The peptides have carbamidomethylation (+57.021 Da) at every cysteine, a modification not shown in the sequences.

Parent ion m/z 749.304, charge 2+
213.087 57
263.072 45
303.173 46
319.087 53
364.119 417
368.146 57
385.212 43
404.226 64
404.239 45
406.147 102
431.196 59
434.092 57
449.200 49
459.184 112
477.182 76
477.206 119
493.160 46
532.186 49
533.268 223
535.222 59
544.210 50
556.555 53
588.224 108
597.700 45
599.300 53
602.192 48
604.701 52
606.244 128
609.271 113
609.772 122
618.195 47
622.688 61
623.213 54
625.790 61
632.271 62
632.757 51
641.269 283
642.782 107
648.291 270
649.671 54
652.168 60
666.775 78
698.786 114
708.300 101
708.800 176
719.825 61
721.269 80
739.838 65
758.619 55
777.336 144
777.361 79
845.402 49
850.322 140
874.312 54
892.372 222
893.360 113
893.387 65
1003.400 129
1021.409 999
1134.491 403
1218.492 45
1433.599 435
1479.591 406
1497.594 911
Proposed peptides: {"TDM(ox)IEDEDETGAR": "tentative", "TDM(ox)LEDEDETGAR": "tentative"}
Measured neutral mass: 1496.593 Da
What each peak is (best match): 303.173 is y3 +GAR, 404.226 is y4 +T, 533.268 is y5 +E, 648.291 is y6 +D, 777.336 is y7 +E, 892.372 is y8 +D, 1021.409 is y9 +E, 1134.491 is y10 +I, 641.269 is y11^2 +M(ox), 698.786 is y12^2 +D, 364.119 is b3 +TDM(ox), 477.206 is b4 +I, 606.244 is b5 +E, 721.269 is b6 +D, 850.322 is b7 +E, 1003.400 is y9-H2O, 609.271 is y11-CH4SO^2, 632.271 is y11-H2O^2, 632.757 is y11-NH3^2, 459.184 is b4-H2O, 588.224 is b5-H2O, 263.072 is internal DM(ox), 609.772 is y11-CH4SO^2 M+1

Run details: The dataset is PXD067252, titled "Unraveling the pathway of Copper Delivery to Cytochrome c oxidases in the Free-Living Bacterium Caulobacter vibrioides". The biological source of the sample is Caulobacter vibrioides NA1000. Conditions of this sample: strain: NA1000; material: whole cells. Protein digestion was performed with trypsin. Spectra from timsTOF Pro.